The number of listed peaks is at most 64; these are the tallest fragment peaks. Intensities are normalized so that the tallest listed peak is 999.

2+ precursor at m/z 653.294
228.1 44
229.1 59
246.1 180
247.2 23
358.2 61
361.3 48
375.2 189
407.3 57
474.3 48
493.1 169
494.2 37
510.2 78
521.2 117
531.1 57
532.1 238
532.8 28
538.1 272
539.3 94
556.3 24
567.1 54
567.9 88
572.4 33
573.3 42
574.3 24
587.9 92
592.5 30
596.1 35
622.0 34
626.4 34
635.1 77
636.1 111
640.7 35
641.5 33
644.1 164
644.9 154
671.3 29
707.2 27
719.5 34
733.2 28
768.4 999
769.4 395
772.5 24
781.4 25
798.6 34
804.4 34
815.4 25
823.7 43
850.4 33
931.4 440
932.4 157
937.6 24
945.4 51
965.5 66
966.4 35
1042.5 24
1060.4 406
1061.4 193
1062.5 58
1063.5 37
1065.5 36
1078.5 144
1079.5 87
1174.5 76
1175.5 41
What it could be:
#1 MNEYPYFDVK, near certain
Chemical formula: C61H84N12O18S
Cleavages seen: 5 of 9
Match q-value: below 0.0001
Precursor neutral mass: 1304.573 Da
Order taken from the database: N2-E3, Y6-F7, D8-K10
Peaks accounted for: 361.3 (y3), 671.3 (y5), 768.4 (y6), 931.4 (y7), 1174.5 (y9), 587.9 (y9^2), 375.2 (b3), 538.1 (b4), 945.4 (b7), 521.2 (b4-NH3), 510.2 (a4), 246.1 (y2 or b2), 1060.4 (y8 or b8), 644.1 (p-H2O^2), 539.3 (b4 iso1), 769.4 (y6 iso1), 932.4 (y7 iso1), 1175.5 (y9 iso1)

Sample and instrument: The analysed material came from Magallana gigas. Cleaved with trypsin. Fragments were measured at unit resolution, so match them within 0.5 m/z.